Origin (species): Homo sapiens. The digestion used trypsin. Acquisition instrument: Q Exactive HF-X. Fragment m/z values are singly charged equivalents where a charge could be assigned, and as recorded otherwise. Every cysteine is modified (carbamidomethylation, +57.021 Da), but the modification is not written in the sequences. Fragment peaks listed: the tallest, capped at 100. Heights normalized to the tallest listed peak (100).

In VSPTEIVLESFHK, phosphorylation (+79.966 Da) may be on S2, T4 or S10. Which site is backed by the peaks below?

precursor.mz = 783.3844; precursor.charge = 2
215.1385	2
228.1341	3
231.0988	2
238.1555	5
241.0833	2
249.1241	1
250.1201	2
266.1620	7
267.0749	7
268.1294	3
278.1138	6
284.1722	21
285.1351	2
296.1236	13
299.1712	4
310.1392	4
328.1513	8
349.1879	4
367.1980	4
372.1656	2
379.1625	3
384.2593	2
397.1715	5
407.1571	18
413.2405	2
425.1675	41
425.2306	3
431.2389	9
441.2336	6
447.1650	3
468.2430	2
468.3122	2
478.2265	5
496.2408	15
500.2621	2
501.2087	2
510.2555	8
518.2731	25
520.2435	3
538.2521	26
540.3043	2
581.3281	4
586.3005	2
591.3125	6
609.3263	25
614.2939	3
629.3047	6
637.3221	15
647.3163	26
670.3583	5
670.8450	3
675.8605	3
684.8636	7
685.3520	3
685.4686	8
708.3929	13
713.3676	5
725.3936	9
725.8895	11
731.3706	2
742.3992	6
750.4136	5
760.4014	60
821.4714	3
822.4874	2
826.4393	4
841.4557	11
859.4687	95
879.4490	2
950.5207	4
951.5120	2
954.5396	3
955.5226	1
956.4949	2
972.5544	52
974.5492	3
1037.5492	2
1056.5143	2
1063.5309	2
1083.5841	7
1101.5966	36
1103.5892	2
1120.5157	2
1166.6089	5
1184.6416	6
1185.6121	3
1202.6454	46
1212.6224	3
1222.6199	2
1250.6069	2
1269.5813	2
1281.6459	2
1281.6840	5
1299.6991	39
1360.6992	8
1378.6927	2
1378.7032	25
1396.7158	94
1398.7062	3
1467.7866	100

The modification lies on S2, hence VS[Phospho]PTEIVLESFHK. The ion evidence from b_2 at 267.0749, y_10 at 1202.6454 and y_11 at 1299.6991 matches a modified S2 and not a modification on T4. S2 accounts for y_6 at 760.4014, y_7 at 859.4687 and y_8 at 972.5544, which S10 cannot do.

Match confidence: very high, 99%
Fragment ions:
ion	m/z
internal-TE	231.0988
y_2-H2O	266.1620
b_2	267.0749
y_2	284.1722
internal-FH	285.1351
internal-PTE-H2O	310.1392
internal-PTE	328.1513
b_4-H3PO4	367.1980
internal-SFH	372.1656
y_3	431.2389
internal-PTEI	441.2336
b_4-H2O	447.1650
b_5-H3PO4	496.2408
y_4-H2O	500.2621
internal-ESFH	501.2087
y_4	518.2731
internal-PTEIV	540.3043
b_6-H3PO4	609.3263
y_5-H2O	629.3047
y_5	647.3163
y_12-H3PO4^2	684.8636
b_7-H3PO4	708.3929
y_6	760.4014
b_8-H3PO4	821.4714
y_7-H2O	841.4557
y_7	859.4687
b_9-H3PO4	950.5207
y_8-H2O	954.5396
y_8-NH3	955.5226
y_8	972.5544
b_10-H3PO4	1037.5492
y_9-H2O	1083.5841
y_9	1101.5966
y_10-NH3	1185.6121
y_10	1202.6454
y_11-H2O	1281.6840
y_11	1299.6991